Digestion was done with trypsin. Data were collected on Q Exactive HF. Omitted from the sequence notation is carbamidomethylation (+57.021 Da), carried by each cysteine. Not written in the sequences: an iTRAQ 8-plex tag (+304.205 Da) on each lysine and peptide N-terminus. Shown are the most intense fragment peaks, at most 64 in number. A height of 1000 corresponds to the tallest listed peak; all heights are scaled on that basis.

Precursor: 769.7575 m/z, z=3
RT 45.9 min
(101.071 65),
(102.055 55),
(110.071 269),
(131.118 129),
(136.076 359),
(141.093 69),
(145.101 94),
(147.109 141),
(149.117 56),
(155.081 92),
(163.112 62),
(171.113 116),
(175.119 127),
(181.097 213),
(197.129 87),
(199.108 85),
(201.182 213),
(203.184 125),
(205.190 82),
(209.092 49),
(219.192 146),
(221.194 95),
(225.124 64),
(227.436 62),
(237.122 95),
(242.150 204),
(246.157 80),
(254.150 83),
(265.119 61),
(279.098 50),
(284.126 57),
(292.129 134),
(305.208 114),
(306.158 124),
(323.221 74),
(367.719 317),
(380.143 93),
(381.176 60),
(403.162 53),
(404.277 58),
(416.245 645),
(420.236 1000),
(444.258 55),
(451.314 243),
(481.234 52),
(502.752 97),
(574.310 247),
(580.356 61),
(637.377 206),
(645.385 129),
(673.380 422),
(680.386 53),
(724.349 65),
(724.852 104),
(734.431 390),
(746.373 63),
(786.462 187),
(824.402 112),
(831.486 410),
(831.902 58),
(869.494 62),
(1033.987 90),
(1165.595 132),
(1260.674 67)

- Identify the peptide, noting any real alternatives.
  DPGVITYDLPTPPGEK [confident]

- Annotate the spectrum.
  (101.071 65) [?],
(102.055 55) [imm. E],
(110.071 269) [?],
(131.118 129) [?],
(136.076 359) [imm. Y],
(141.093 69) [?],
(145.101 94) [?],
(147.109 141) [?],
(149.117 56) [?],
(155.081 92) [internal PG],
(163.112 62) [?],
(171.113 116) [internal PT-CO],
(175.119 127) [?],
(181.097 213) [internal PT-H2O],
(197.129 87) [?],
(199.108 85) [internal PT],
(201.182 213) [?],
(203.184 125) [?],
(205.190 82) [?],
(209.092 49) [?],
(219.192 146) [?],
(221.194 95) [?],
(225.124 64) [?],
(227.436 62) [?],
(237.122 95) [internal TY-CO],
(242.150 204) [?],
(246.157 80) [?],
(254.150 83) [internal PGV],
(265.119 61) [internal TY],
(279.098 50) [internal YD],
(284.126 57) [?],
(292.129 134) [?],
(305.208 114) [tag ion],
(306.158 124) [?],
(323.221 74) [?],
(367.719 317) [y(4) 2+],
(380.143 93) [internal TYD],
(381.176 60) [internal PPGE],
(403.162 53) [?],
(404.277 58) [?],
(416.245 645) [y(5) 2+],
(420.236 1000) [b(1)],
(444.258 55) [?],
(451.314 243) [y(1)],
(481.234 52) [?],
(502.752 97) [?],
(574.310 247) [b(3)],
(580.356 61) [y(2)],
(637.377 206) [y(3)],
(645.385 129) [a(4)],
(673.380 422) [b(4)],
(680.386 53) [?],
(724.349 65) [?],
(724.852 104) [?],
(734.431 390) [y(4)],
(746.373 63) [?],
(786.462 187) [b(5)],
(824.402 112) [?],
(831.486 410) [y(5)],
(831.902 58) [?],
(869.494 62) [b(6)-H2O],
(1033.987 90) [?],
(1165.595 132) [b(8)],
(1260.674 67) [b(9)-H2O]